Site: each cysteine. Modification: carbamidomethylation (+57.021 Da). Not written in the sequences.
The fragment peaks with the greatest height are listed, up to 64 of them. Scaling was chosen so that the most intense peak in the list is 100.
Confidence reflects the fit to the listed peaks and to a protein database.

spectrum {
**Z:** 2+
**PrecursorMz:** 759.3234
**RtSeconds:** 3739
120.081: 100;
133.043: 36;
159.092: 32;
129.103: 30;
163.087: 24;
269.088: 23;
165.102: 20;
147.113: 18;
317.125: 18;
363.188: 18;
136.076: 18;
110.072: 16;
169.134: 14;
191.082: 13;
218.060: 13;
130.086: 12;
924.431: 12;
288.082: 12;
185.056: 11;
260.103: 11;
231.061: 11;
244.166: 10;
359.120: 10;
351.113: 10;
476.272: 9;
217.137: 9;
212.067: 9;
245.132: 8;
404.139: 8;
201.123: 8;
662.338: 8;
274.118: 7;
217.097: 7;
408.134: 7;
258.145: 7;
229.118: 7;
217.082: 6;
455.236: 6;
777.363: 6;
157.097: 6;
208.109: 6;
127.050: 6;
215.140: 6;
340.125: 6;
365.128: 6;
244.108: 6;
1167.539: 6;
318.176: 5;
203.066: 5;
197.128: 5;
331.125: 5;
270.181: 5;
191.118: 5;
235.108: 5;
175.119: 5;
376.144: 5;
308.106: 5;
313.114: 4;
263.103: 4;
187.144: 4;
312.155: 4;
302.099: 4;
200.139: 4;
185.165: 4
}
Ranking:
#1 (+43.01)-FCGWFDADLSEK: 90%
Modified residues: carbamylation on the N-terminus
Calculated monoisotopic mass: 1516.6293 Da
Mass error: +2.0 ppm
Intensity explained: 49%
Precursor neutral mass: 1516.632 Da
Order taken from the database: A7-D8, S10-E11
Labelled peaks: imm(F) 120.081 | imm(C(cam)) 133.043 | imm(W) 159.092 | y1-H2O 129.103 | a1 163.087 | y1 147.113 | y3 363.188 | b1 191.082 | y1-NH3 130.086 | y8 924.431 | b2 351.113 | y4 476.272 | int(CGW) 404.139 | y6 662.338 | b3 408.134 | y2-H2O 258.145 | y7 777.363 | y10 1167.539 | int(DAD) 302.099

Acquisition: Peptides were produced with trypsin as the protease. Acquisition: HCD on Q Exactive.